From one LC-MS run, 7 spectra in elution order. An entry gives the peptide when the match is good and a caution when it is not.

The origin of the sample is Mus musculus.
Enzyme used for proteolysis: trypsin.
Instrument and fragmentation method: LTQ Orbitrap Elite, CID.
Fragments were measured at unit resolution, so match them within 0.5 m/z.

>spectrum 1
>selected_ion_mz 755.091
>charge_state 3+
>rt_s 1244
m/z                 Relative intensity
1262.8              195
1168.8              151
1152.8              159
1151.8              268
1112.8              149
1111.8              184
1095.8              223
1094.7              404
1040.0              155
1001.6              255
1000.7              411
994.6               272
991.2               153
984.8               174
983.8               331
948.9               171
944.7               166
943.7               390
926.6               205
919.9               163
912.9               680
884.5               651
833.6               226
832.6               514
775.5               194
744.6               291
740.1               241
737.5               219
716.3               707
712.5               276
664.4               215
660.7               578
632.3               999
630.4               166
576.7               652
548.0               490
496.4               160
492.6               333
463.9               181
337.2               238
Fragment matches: y5 = 630.4 | y12++ = 660.7 | y18++ = 912.9 | y19++ +A = 948.9 | y20++ +A = 983.8 | y22+++ +PA = 712.5 | b9 = 775.5 | b11 +PA = 943.7 | b13 +PA = 1111.8 | b21++ = 994.6 | y17+++ or y10++ = 576.7 | b11 M+1 = 944.7 | b13 M+1 = 1112.8
Shortlist:
1. KPAAAPAPAPAPAPAPAK[+58.0055]PKEEK (0.15)
2. K[+58.0055]PAAAPAPAPAPAPAPAKPKEEK (0.10)

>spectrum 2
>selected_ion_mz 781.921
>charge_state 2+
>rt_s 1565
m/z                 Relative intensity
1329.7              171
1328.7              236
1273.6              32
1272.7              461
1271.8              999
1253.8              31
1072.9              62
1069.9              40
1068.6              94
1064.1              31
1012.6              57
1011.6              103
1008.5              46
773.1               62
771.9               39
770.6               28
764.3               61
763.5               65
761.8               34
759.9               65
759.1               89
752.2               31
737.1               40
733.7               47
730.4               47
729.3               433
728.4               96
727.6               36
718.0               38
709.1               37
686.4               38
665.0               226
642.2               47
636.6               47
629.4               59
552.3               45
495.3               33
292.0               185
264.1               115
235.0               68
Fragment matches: y5 = 629.4 | y9 = 1011.6 | y11 +PY = 1271.8 | b2 +PH[+57.0215] = 292.0 | b4 +PY = 552.3 | y11-H2O = 1253.8 | a2 = 264.1 | y9 M+1 = 1012.6 | y11 M+1 = 1272.7
Shortlist:
1. PH[+57.0215]PYPALTPEQKK (0.30)
2. [+57.0215]-PHPYPALTPEQKK (0.10)

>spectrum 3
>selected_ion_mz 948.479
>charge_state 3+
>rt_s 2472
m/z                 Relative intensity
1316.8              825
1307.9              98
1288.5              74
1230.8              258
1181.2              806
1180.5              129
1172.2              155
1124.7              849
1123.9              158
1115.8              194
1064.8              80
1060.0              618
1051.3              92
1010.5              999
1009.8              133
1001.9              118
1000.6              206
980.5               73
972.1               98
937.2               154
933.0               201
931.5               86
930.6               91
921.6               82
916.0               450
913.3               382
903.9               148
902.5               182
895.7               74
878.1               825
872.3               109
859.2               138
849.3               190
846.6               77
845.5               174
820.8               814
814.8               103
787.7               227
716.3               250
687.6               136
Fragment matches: y6 = 716.3 | y7 +E = 845.5 | y11++ = 687.6 | y15++ = 913.3 | y19++ = 1180.5 | y19+++ = 787.7 | b18++ = 1064.8 | y13++ or y20+++ = 820.8 | y22+++ or b15++ = 878.1 | y18++ or b19-H2O++ = 1123.9 | y7 M+1 = 846.6
Shortlist:
1. VLGDVIEVH[+57.0215]GKHEERQDEHGFISR (0.25)
2. VLGDVIEVHGK[+57.0215]HEERQDEHGFISR (0.05)

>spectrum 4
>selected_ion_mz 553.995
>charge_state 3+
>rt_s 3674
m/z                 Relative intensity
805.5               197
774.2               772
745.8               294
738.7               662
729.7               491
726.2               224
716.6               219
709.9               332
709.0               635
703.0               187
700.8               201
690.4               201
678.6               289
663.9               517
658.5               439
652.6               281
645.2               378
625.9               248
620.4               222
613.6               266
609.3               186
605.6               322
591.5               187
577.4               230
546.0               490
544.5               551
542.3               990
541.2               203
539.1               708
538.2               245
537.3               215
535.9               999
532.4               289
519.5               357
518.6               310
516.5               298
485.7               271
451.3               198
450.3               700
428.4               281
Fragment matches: y5 = 577.4 | y6 +L = 690.4 | y7 +D = 805.5 | y13++ = 745.8 | b7++ = 428.4 | b8++ +D = 485.7 | b9++ +L = 542.3
Shortlist:
1. [+57.0215]-LAEKEKVDLLFLGK (0.25)
2. LAE[+57.0215]KEKVDLLFLGK (0.20)
3. LAEK[+57.0215]EKVDLLFLGK (0.15)
4. LAEKEK[+57.0215]VDLLFLGK (0.10)

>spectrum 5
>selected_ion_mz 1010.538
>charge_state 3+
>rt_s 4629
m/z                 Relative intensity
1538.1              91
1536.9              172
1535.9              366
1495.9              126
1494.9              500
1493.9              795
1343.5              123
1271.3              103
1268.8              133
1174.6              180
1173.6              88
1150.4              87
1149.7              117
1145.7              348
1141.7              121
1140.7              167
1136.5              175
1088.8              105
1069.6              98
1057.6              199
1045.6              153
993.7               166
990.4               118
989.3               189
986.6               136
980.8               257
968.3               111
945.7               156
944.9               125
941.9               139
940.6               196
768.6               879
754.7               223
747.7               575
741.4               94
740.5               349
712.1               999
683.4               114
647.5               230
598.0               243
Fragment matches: y6 = 683.4 | y7 +G = 740.5 | y9 +SL = 940.6 | y10 +E = 1069.6 | y11 +A = 1140.7 | y12 +Q = 1268.8 | y15 +PGA = 1493.9 | y15++ = 747.7 | y19++ = 986.6 | y22++ +RGI = 1149.7 | y25++ +GAD = 1271.3 | b11 = 1057.6 | b12++ +H = 598.0 | b13++ +V = 647.5 | b14++ +E = 712.1 | b15 +I = 1535.9 | b15++ = 768.6 | b20++ = 980.8 | b22++ +ES = 1088.8 | b24++ +LG = 1173.6 | y7 M+1 = 741.4 | y11 M+1 = 1141.7 | y15 M+1 = 1494.9 | b15 M+1 = 1536.9
Shortlist:
1. TALAMGADRGIHVEIPGAQAESLGPLQVAR selected as M+1 (0.75)
2. TALAMGADRGIHVEIPGAQ[+0.9840]AESLGPLQVAR (0.15)

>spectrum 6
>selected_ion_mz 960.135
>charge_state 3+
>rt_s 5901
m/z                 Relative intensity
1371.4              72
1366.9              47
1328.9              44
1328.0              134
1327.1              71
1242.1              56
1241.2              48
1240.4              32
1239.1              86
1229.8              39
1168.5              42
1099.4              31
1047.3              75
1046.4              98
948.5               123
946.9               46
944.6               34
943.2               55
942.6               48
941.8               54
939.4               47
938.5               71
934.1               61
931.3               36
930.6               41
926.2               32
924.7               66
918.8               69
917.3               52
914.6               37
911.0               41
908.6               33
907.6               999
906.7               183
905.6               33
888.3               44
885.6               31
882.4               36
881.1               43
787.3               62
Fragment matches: y17++ = 946.9 | y25++ = 1328.0 | b23++ = 1239.1 | b18-H2O++ = 907.6 | b20++ or y19++ = 1046.4
Shortlist:
1. HSGDFGADAQGAMSK[+58.0055]ALELFRNDIAAK (0.30)

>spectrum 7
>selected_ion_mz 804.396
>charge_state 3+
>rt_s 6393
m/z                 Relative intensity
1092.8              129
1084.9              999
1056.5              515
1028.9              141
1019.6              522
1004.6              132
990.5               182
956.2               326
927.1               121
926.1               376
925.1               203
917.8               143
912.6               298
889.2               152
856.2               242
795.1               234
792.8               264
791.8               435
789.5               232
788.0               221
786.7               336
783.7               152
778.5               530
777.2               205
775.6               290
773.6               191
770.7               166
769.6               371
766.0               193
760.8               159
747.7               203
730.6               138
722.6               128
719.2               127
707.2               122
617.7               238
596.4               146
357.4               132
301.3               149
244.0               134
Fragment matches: nothing assigned
Shortlist: no reliable match